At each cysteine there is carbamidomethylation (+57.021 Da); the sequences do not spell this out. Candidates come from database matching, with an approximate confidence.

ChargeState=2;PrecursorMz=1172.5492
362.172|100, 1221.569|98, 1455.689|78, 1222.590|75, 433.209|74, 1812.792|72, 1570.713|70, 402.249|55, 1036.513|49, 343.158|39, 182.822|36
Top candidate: FDVAVGANDAYGQYDENLVQR, probability 0.90
PTMs: none
Formula: C102H150N28O36
Intensity explained: 80%
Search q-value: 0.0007
Observed mass: 2343.084 Da
Stretches of unproven order: F1-V3, G6-N8, A10-Y11, G12-Q13, Y14-L18, V19-R21
Identified fragments:
362.172|100 <b3>, 1221.569|98 <y10>, 1455.689|78 <y12>, 1222.590|75 <n/a>, 433.209|74 <b4>, 1812.792|72 <y16>, 1570.713|70 <y13>, 402.249|55 <y3>, 1036.513|49 <y8>, 343.158|39 <n/a>, 182.822|36 <n/a>

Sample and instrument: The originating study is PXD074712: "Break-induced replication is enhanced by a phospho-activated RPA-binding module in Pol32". Species in the dataset: Escherichia coli and Saccharomyces cerevisiae. Proteins were proteolysed with trypsin. MS/MS on Orbitrap Exploris 480, fragmentation by HCD.